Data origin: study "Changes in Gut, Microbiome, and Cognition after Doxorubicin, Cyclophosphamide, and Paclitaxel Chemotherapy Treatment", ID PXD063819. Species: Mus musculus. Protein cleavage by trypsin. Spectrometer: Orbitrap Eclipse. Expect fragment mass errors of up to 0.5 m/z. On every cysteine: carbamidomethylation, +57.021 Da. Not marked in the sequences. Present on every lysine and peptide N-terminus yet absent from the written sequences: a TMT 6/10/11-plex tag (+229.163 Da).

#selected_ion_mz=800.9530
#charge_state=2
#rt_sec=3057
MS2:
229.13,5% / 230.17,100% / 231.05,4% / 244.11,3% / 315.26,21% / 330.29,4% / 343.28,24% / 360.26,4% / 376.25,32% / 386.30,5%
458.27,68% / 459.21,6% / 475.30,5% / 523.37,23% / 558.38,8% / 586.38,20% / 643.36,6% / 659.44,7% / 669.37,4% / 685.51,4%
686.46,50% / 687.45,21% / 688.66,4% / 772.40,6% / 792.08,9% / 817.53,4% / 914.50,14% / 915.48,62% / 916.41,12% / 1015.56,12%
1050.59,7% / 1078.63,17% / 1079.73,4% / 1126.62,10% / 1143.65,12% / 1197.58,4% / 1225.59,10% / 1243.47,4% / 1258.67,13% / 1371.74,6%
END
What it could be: {"LDQTLDYFK": "99%"}
Monoisotopic mass: 1599.8914 Da; Explained intensity: 75%; Bond coverage: 7 of 8; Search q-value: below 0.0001; Protein match: Cadherin-related family member 5 (Cdhr5, Q8VHF2); Measured neutral mass: 1599.891 Da
Peak identities:
- 315.26: a1+
- 343.28: b1+
- 376.25: y1+
- 458.27: b2+
- 459.21: b2+ isotope
- 523.37: y2+
- 558.38: a3+
- 586.38: b3+
- 659.44: a4+
- 686.46: y3+
- 687.45: b4+
- 772.40: a5+
- 792.08: precursor-H2O++
- 914.50: y5+
- 915.48: b6+
- 916.41: b6+ isotope
- 1015.56: y6+
- 1050.59: a7+
- 1078.63: b7+
- 1079.73: b7+ isotope
- 1126.62: y7-NH3+
- 1143.65: y7+
- 1197.58: a8+
- 1225.59: b8+
- 1258.67: y8+